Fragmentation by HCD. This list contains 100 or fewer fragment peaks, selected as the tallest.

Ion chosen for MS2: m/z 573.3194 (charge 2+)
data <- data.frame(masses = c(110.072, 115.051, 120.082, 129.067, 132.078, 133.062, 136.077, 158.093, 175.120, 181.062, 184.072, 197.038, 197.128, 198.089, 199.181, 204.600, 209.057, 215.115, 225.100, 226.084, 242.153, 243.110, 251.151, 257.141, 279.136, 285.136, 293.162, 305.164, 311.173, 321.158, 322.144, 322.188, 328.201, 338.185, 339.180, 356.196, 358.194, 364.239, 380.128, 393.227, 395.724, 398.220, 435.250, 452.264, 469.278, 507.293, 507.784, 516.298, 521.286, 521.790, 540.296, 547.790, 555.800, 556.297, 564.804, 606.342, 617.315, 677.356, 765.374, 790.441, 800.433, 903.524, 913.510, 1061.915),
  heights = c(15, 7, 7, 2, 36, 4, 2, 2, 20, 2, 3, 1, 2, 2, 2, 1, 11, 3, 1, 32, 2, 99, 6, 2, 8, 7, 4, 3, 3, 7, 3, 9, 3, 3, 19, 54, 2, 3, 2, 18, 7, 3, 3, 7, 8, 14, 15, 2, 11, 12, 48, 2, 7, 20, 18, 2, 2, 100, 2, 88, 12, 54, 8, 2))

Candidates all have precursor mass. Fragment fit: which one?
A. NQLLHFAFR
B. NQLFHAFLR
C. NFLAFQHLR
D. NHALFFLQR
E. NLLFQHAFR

A = NQLLHFAFR. Count the b and y ions that match: 15 for A, 9 for B, 2 for C, 2 for D and 4 for E.

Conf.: 99%
Labelled peaks: immonium H 110.072; immonium F 120.082; y1-NH3 158.093; y1 175.120; a2 215.115; b2-H2O 225.100; b2-NH3 226.084; QL internal 242.153; b2 243.110; LH internal 251.151; HF-CO internal 257.141; HF internal 285.136; y2-NH3 305.164; y2 322.188; a3 328.201; b3-H2O 338.185; y5 2+ 339.180; b3 356.196; LLH internal 364.239; y3 393.227; y6 2+ 395.724; LHF internal 398.220; y7 2+ 452.264; b4 469.278; y8-NH3 2+ 507.784; y8 2+ 516.298; y4 540.296; prec-NH3 2+ 564.804; b5 606.342; y5 677.356; y6 790.441; y7 903.524